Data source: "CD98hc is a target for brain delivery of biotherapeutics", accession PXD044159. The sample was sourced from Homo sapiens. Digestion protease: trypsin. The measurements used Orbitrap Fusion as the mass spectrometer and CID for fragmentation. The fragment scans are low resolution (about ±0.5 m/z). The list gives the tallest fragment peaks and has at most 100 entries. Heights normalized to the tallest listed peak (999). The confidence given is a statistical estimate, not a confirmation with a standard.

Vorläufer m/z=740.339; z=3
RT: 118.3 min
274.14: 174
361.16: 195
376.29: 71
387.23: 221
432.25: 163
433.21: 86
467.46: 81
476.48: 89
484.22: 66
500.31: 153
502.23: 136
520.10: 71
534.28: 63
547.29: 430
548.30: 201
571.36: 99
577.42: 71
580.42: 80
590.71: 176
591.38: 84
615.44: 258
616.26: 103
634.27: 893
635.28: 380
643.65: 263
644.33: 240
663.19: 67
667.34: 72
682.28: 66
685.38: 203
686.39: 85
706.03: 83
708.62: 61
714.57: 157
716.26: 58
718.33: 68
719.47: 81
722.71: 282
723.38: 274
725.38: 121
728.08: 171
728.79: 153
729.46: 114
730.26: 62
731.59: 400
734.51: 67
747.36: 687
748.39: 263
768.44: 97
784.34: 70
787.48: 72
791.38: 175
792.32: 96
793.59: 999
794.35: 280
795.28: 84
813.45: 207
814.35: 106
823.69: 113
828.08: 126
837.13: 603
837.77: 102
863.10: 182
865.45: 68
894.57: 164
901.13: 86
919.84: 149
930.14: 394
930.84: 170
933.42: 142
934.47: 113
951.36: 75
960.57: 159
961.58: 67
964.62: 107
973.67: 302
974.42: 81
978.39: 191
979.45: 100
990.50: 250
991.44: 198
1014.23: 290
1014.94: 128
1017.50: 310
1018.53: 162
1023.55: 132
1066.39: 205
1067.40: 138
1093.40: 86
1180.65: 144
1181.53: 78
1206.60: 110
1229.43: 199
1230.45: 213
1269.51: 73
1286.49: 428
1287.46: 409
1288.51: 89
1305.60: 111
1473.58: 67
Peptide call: [TMT6plex]-NGFDQC[Carbamidomethyl]DYGWLSDASVR [0.99]
PTMs: a TMT 6/10/11-plex tag on the N-terminus and carbamidomethylation on C6
Chemical formula: C93[13C]4H140N25[15N]O32S
Calculated monoisotopic mass: 2217.9952 Da
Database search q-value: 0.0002
Residues whose order the peaks leave open: N1-D4, V16-R17
Fragment assignments:
274.14 y(2)+
361.16 y(3)+
432.25 y(4)+
467.46 y(8)++
547.29 y(5)+
577.42 y(10)++
615.44 b(8)++
634.27 y(6)+
635.28 y(6)+ M+1
643.65 b(9)++
663.19 b(4)+
734.51 parent-H2O+++
747.36 y(7)+
748.39 y(7)+ M+1
784.34 b(11)-H2O++
791.38 b(5)+
792.32 b(5)+ M+1
793.59 b(11)++
837.13 b(12)++
894.57 b(13)++
930.14 b(14)++
933.42 y(8)+ or b(6)-H2O+
951.36 b(6)+
964.62 b(15)-H2O++
973.67 b(15)++
990.50 y(9)+
991.44 y(9)+ M+1
1066.39 b(7)+
1067.40 b(7)+ M+1
1229.43 b(8)+
1269.51 b(9)-NH3+
1286.49 b(9)+
1287.46 b(9)+ M+1